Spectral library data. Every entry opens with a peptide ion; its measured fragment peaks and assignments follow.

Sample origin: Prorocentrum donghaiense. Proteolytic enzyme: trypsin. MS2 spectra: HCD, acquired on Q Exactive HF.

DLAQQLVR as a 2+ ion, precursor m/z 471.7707
• 120.08 100
• 201.12 83 a2
• 714.43 36 y6
• 229.12 28 b2
• 175.12 24 y1
• 643.38 17 y5
• 129.10 13
• 191.12 12
• 515.33 12 y4
• 460.29 9
• 235.12 9
• 110.07 9
• 183.11 9
• 136.08 8
• 745.42 7
• 157.13 7 int(LA-CO)
• 274.19 7 y2
• 147.11 7
• 101.07 6 immonium Q
• 387.27 6 y3
• 601.35 5
• 141.10 4
• 143.12 4
• 200.10 4 int(AQ)
• 120.09 3
• 143.08 3
• 102.05 3
• 173.13 3
• 166.06 3
• 575.32 3
• 207.12 3
• 185.16 3 int(LV-CO)
• 626.36 3 y5-NH3
• 185.13 3 int(LA)
• 687.40 3
• 130.09 2
• 156.10 2
• 158.09 2 y1-NH3
• 159.08 2
• 213.16 2 int(LV)
• 304.39 2
• 530.31 2
• 300.15 2 b3
• 115.09 2
• 516.33 2
• 187.11 2
• 697.40 2 y6-NH3
• 215.14 2
• 242.15 2 int(QL)
• 116.07 2
• 171.11 2
• 103.05 2
• 220.93 2
• 441.25 2 int(LAQQ)
• 315.13 2
• 259.14 1
• 486.92 1
• 119.91 1
• 153.50 1
• 184.10 1
Conf.: 0.99

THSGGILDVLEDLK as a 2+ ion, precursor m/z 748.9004
• 239.11 100 b2
• 195.09 35
• 1258.68 27 y12
• 260.20 20 y2
• 147.11 19 y1
• 167.09 18
• 110.07 18 immonium H
• 222.09 17
• 129.10 15 y1-H2O
• 617.35 12 y5
• 1171.65 12 y11
• 211.12 12 a2
• 326.14 11 b3
• 130.09 11 y1-NH3
• 166.06 11
• 375.22 8 y3
• 716.41 8 y6
• 308.13 7 b3-H2O
• 504.26 7 y4
• 944.52 7 y8
• 120.08 7
• 642.34 6
• 831.44 6 y7
• 358.16 6 int(LED)
• 225.10 6 int(HS)
• 781.38 3 b8
• 122.07 3
• 221.10 3 b2-H2O
• 525.27 3
• 304.37 3
• 1114.63 3 y10
• 553.27 3 b6
• 150.07 3
• 1237.60 3 b12
• 880.45 3 b9
• 193.11 3
• 945.54 3
• 304.40 3
• 328.19 2 int(LDV)
• 175.12 2
• 666.35 2 b7
• 624.34 2
• 881.43 2
• 310.11 2
• 1240.65 2
• 717.43 2
• 412.18 2
• 763.39 2
• 535.25 2 b6-H2O
• 290.12 2
• 597.32 2
• 483.39 2
• 543.28 2
• 278.12 2
• 547.46 2
• 315.17 2 int(SGGI)
• 239.14 2
• 171.11 2 int(GI)
• 376.23 1
Conf.: 0.99

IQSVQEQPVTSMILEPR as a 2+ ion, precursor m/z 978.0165
• 1142.62 100 y10
• 471.24 63
• 358.16 62
• 272.17 57 y2
• 242.15 51 b2
• 585.33 38
• 393.25 38
• 584.33 36
• 462.23 32
• 147.11 31
• 129.10 30
• 571.32 29
• 294.18 28
• 329.18 28 b3
• 311.17 28 b3-H2O
• 391.19 24
• 120.08 23
• 229.12 22
• 507.33 21
• 1399.74 21 y12
• 570.32 21
• 1270.67 21 y11
• 935.52 20
• 136.08 20
• 1527.78 20 y13
• 175.12 19 y1
• 946.50 18 y8
• 506.33 18
• 591.28 17
• 443.25 15
• 101.07 15 immonium Q
• 301.19 15 a3
• 258.11 15
• 684.39 14
• 388.25 14
• 386.16 13 int(QEQ)
• 315.17 13 int(QSV)
• 278.11 13
• 131.12 12
• 201.12 12
• 334.14 12
• 1400.72 12
• 857.47 11
• 275.17 11
• 749.46 11
• 130.09 11
• 401.21 11 y3
• 961.49 11
• 864.49 10
• 557.33 10
• 410.24 10 b4-H2O
• 228.13 10
• 225.12 10 b2-NH3
• 845.44 10 y7
• 1253.66 10 y11-NH3
• 304.40 10
• 1288.64 10
• 216.10 9
• 187.11 9
• 159.09 9
• 718.38 9
• 1713.89 9 y15
• 517.30 9
• 514.30 9 y4
Conf.: 0.99